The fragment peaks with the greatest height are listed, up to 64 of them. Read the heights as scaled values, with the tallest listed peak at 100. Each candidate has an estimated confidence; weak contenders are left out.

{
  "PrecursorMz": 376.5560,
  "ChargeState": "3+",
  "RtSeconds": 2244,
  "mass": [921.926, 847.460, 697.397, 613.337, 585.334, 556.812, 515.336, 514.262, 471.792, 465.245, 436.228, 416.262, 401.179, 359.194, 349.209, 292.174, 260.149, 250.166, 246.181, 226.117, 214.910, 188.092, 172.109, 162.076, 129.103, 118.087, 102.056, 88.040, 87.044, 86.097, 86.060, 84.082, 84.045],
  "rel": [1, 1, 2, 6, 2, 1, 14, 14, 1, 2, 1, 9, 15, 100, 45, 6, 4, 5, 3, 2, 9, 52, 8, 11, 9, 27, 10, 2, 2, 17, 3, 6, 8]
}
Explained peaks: imm L/I 86.097, b3+ 401.179, y4+ 515.336, b4+ 514.262, imm E 102.056, y3+ 416.262, imm E-H2O 84.045, b5+ 613.337, imm D 88.040, a5+ 585.334
Sequence: REDLVVQIR
Chance of being right: 0.98
Alternative assignments: n/a
Modified residues: none | Molecular formula: C48H86N16O15 | Precursor error: +0.3 ppm | Backbone bonds with an ion: 4 of 8 | Source protein: Importin subunit alpha (PF3D7_0812400, Q8IAW0) | Location: 23-31 | Protein's organism: Plasmodium falciparum | Measured neutral mass: 1126.646 Da | Order not fixed by the main ion series: R1-D3, Q7-R9

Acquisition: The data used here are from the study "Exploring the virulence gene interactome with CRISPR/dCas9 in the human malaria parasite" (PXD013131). Source organism: Plasmodium falciparum 3D7. Sample conditions: strain: 3D7. Protease: trypsin. Acquisition: HCD on Q Exactive HF-X.